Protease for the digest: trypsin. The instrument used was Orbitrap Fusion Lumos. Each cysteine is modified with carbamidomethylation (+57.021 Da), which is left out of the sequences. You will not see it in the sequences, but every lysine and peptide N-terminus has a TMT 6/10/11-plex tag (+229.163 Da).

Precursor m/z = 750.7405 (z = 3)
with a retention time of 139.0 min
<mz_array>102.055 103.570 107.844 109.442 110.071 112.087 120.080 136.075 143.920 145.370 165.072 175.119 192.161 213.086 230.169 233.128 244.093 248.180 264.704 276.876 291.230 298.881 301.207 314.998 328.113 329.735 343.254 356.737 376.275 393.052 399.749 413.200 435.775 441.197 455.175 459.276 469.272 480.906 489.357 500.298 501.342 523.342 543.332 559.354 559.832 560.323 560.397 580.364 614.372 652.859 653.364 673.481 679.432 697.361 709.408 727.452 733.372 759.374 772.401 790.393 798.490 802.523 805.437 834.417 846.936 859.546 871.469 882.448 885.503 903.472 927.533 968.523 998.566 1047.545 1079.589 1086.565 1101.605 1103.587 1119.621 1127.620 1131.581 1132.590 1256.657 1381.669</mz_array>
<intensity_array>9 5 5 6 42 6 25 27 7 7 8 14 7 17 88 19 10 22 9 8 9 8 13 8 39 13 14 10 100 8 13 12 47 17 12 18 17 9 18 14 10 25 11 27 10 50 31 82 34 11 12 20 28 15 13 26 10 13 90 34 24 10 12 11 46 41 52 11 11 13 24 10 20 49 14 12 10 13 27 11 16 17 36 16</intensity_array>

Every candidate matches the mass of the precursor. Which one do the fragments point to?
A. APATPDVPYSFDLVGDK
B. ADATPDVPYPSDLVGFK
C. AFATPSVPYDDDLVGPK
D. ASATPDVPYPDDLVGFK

Which one? D, ASATPDVPYPDDLVGFK.

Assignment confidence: confident, 99%
Annotated peaks:
376.28 y1
523.34 y2
580.36 y3
679.43 y4
1119.62 y8
301.21 b1
459.28 b3
560.32 b4
772.40 b6
871.47 b7
968.52 b8
1131.58 b9
1101.61 y8-H2O
1103.59 a9
328.11 internal-PDD
413.20 internal-TPDV
441.20 internal-PDDL
120.08 imm(F)
136.08 imm(Y)
230.17 cleaved tag
1132.59 b9 M+1
Another precursor seems to contribute: LEAAIAEAEEHGELALK, charge 3, m/z 751.42; its peaks: y2 489.36, b3 543.33, y3 560.40, b4 614.37, y4 673.48, b5 727.45, b6 798.49, y5 802.52, y6 859.55, b7 927.53, b8 998.57, b10 1256.66